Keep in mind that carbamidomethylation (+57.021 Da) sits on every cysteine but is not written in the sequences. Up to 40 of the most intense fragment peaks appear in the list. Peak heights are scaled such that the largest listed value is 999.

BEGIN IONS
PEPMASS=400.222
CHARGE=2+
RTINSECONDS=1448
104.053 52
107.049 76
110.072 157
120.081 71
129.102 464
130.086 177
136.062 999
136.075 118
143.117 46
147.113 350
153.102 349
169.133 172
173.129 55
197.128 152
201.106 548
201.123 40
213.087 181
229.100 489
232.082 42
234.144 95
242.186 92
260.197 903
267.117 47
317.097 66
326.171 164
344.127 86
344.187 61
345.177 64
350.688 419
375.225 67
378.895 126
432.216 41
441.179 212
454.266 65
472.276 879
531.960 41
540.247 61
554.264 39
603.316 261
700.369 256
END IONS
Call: VPMPDLK - 99%
PTMs: none
Chemical formula: C36H62N8O10S
Calculated mass: 798.4310 Da
Intensity explained: 71%
Protein's organism: Homo sapiens
Measured neutral mass: 798.429 Da
Peptide ends: one end was not made by the enzyme
Order not fixed by the main ion series: none
Peak labels: {"imm(M)": 104.053, "y1-H2O": 129.102, "y1-NH3": 130.086, "y1": 147.113, "a2": 169.133, "b2": 197.128, "int PM-CO": 201.106, "int PD": 213.087, "int PM": 229.100, "y2-H2O": 242.186, "y2": 260.197, "int PDL": 326.171, "int MPD": 344.127, "y6(2+)": 350.688, "y3": 375.225, "int PMPD": 441.179, "y4-H2O": 454.266, "y4": 472.276, "b5": 540.247, "int PMPDL": 554.264, "y5": 603.316, "y6": 700.369}

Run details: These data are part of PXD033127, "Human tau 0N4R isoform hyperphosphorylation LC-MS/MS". Species sampled: Homo sapiens. The sample: material: recombinant tau 0N4R protein; genotype: wild type tau; treatment: PKA then GSK-3beta phosphorylation. Proteolysis: trypsin. Instrument: Q Exactive.